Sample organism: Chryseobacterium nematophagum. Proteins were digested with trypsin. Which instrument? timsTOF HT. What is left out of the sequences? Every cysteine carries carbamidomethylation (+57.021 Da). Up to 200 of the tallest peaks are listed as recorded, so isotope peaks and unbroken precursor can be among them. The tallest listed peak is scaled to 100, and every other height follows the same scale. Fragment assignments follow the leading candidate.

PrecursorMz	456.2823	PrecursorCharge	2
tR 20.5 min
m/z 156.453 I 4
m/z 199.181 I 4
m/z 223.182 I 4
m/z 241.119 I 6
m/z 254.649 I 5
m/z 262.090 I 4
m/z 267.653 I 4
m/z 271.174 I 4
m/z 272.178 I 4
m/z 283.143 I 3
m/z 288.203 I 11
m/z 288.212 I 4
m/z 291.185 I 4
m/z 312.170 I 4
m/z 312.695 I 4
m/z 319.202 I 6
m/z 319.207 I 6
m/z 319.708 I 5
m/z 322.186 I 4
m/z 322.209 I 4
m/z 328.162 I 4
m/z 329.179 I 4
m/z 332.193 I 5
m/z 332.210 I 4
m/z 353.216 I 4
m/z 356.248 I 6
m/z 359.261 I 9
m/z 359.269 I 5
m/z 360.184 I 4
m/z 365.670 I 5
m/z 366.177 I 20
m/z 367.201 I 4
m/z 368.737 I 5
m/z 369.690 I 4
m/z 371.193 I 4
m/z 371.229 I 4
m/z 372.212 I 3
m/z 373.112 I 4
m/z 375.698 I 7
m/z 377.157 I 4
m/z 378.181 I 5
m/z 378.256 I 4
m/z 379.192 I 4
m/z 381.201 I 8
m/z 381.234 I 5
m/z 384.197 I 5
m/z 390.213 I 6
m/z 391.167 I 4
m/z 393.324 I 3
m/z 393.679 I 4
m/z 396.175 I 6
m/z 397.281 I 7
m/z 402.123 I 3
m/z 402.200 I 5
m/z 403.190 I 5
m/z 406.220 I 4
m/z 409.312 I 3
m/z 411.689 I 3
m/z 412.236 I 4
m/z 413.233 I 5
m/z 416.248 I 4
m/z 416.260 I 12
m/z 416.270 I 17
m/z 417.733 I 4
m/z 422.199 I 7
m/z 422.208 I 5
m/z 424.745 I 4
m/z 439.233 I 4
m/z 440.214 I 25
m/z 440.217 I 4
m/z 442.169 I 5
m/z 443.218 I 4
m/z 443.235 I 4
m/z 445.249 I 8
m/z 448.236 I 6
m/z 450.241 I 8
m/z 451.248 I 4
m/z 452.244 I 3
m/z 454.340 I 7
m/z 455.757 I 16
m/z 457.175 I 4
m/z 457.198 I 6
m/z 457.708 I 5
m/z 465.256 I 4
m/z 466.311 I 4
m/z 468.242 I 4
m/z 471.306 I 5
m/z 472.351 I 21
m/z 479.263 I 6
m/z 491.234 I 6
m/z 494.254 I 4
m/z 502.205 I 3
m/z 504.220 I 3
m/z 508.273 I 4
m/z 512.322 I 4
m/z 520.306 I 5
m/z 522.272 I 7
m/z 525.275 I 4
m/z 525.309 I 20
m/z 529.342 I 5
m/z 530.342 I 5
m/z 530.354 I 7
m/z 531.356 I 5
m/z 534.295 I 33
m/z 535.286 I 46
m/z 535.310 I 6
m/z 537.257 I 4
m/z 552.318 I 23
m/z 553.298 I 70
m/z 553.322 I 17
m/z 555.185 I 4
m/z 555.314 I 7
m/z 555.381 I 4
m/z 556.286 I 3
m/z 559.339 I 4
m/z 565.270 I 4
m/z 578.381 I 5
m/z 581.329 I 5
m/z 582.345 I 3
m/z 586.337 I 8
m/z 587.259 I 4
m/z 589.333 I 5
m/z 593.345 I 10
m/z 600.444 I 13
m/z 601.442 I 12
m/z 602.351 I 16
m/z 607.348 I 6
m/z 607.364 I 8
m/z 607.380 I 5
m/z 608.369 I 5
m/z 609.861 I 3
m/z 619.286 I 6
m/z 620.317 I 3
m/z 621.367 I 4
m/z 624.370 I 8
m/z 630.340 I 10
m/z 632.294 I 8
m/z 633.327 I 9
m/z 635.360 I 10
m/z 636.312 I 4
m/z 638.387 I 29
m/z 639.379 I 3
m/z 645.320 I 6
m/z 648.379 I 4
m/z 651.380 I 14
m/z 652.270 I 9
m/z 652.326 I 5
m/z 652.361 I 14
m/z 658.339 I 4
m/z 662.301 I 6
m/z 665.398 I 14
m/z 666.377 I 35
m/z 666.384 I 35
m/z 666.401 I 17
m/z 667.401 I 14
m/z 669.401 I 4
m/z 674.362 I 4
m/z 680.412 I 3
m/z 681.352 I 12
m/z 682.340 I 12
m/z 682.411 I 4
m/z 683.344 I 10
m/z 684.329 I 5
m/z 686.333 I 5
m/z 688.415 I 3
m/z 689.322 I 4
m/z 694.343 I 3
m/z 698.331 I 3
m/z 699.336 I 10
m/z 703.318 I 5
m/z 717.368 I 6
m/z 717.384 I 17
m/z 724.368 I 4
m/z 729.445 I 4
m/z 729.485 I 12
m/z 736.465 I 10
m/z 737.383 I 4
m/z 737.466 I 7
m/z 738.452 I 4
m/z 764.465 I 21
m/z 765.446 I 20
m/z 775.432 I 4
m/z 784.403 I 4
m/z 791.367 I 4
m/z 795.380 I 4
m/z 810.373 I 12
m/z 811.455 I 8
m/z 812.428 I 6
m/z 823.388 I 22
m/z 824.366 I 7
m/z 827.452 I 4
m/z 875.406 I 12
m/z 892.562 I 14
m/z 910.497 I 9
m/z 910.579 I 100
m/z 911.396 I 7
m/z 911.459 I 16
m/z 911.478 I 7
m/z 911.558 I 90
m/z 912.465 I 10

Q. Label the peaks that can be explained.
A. 359.269 [y3 +IVK], 472.351 [y4 +L], 600.444 [y5 +K], 729.485 [y6 +E], 440.214 [b4], 553.298 [b5 +L], 666.384 [b6 +I], 765.446 [b7 +V], 454.340 [y4-H2O], 356.248 [y6-H2O 2+], 422.199 [b4-H2O], 535.286 [b5-H2O], 648.379 [b6-H2O], 638.387 [a6], 911.558 [p], 329.179 [int AEK], 353.216 [int EKL-H2O], 371.229 [int EKL]

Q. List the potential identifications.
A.
1) [Gln->pyro-Glu]-QAEKLIVK (prob. 99%)